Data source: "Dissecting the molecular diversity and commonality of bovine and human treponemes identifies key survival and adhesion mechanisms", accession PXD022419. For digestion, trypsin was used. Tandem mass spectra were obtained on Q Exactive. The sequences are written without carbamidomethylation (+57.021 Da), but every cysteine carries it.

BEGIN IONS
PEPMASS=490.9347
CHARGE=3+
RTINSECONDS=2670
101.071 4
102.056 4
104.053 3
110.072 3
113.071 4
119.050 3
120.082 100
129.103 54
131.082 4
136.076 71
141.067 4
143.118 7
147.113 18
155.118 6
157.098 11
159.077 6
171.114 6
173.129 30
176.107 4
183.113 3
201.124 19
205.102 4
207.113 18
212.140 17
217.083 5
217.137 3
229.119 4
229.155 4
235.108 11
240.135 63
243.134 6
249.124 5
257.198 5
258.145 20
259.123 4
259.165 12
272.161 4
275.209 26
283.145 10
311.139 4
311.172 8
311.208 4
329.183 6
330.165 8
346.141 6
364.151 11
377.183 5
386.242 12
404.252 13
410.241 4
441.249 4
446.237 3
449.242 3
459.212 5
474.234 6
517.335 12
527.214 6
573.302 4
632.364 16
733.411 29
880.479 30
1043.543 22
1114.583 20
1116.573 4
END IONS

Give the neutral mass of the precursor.
1469.782 Da, i.e. (m/z − 1.00728) × 3.

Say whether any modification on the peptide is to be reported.
Negative.

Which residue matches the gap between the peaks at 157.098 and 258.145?
The spacing comes out at 101.047. That corresponds to threonine (T), residue mass 101.048.

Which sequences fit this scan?
VGTVAYFTDIEKK 0.99

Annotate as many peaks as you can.
- y1, 147.11
- y2, 275.21
- y3, 404.25
- y4, 517.34
- y5, 632.36
- y6, 733.41
- y7, 880.48
- y8, 1043.54
- y9, 1114.58
- b2, 157.10
- b3, 258.15
- y2-H2O, 257.20
- y3-H2O, 386.24
- b3-H2O, 240.14
- b5-H2O, 410.24
- b6-H2O, 573.30
- a2, 129.10
- GT-CO internal, 131.08
- GT-H2O internal, 141.07
- VA-CO internal, 143.12
- GT internal, 159.08
- VA internal, 171.11
- TV-CO internal, 173.13
- TV-H2O internal, 183.11
- TV internal, 201.12
- AY-CO internal, 207.11
- TD internal, 217.08
- DI internal, 229.12
- AY internal, 235.11
- IE internal, 243.13
- FT internal, 249.12
- TVA internal, 272.16
- YF-CO internal, 283.15
- YF internal, 311.14
- GTVA internal, 329.18
- TDI internal, 330.17
- FTD-H2O internal, 346.14
- FTD internal, 364.15
- TDIE internal, 459.21
- YFTD internal, 527.21
- imm(E), 102.06
- imm(F), 120.08
- imm(Y), 136.08

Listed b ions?
b2 and b3.

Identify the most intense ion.
The peak at m/z 120.082 belongs to imm(F), i.e. the immonium ion of phenylalanine.

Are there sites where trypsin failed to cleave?
It contains 1, located after K12.